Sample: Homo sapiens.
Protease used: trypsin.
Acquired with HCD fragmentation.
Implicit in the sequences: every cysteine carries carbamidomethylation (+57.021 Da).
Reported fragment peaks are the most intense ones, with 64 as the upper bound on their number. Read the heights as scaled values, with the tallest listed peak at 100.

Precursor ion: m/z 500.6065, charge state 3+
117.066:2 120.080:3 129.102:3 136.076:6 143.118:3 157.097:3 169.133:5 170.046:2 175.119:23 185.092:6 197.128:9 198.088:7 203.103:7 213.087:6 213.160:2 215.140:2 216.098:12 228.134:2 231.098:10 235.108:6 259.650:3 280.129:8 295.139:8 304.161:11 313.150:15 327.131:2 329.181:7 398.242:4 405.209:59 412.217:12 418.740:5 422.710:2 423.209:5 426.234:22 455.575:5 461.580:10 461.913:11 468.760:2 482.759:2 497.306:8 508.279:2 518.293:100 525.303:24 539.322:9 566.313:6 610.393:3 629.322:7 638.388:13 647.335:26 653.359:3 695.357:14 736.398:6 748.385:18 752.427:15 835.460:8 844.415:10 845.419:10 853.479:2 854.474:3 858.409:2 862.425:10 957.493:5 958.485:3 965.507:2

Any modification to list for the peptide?
No reportable modification.

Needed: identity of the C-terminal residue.
That is arginine (R).

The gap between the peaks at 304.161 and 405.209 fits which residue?
Taking the difference yields 101.048, in agreement with threonine (T), residue mass 101.048.

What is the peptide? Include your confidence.
#1 VPSQLLNTELTER (99%)

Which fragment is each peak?
157.10: PS-CO internal
169.13: a2
175.12: y1
185.09: PS internal
197.13: b2
198.09: SQ-H2O internal
203.10: TE-CO internal
213.09: TE-H2O internal
215.14: LT internal
216.10: SQ internal
228.13: LN internal
231.10: TE internal
259.65: y4++
295.14: PSQ-H2O internal
304.16: y2
313.15: PSQ internal
329.18: SQL internal
405.21: y3
412.22: b4
422.71: y7-H2O++
426.23: PSQL internal
497.31: a5
508.28: b5-NH3
518.29: y4
525.30: b5
539.32: PSQLL internal
610.39: a6
629.32: y5-H2O
638.39: b6
647.34: y5
653.36: PSQLLN internal
748.39: y6
752.43: b7
835.46: b8-H2O
844.42: y7-H2O
845.42: y7-H2O 13C
853.48: b8
862.43: y7
957.49: y8-H2O
958.49: y8-NH3

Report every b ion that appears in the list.
b2, b4, b5, b6, b7 and b8.